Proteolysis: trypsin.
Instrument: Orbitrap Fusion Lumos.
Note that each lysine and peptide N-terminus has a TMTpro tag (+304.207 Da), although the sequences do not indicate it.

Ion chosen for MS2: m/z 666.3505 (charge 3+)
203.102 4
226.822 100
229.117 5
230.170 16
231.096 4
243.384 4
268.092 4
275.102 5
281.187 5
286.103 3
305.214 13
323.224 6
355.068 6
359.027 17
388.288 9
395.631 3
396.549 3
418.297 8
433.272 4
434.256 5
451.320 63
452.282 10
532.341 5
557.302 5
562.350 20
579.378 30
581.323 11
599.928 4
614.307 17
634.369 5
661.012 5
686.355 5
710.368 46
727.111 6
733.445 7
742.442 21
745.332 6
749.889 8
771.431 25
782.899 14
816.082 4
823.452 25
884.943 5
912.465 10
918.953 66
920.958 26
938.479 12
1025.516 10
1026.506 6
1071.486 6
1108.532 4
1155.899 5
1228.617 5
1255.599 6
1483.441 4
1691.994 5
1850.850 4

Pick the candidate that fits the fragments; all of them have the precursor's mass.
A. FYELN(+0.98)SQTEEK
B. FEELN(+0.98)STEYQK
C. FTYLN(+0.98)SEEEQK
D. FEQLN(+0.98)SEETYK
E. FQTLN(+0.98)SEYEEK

(B)
The b and y ions that match come to 2 for A, 10 for B, 3 for C, 3 for D and 2 for E.

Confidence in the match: 99%
Peak assignments: 451.320 is y1, 710.368 is b3, 579.378 is y2, 823.452 is b4, 742.442 is y3, 562.350 is y2-NH3, 305.214 is cleaved tag, 938.479 is b5, 581.323 is b2, 1025.516 is b6, 452.282 is b1, 1255.599 is b8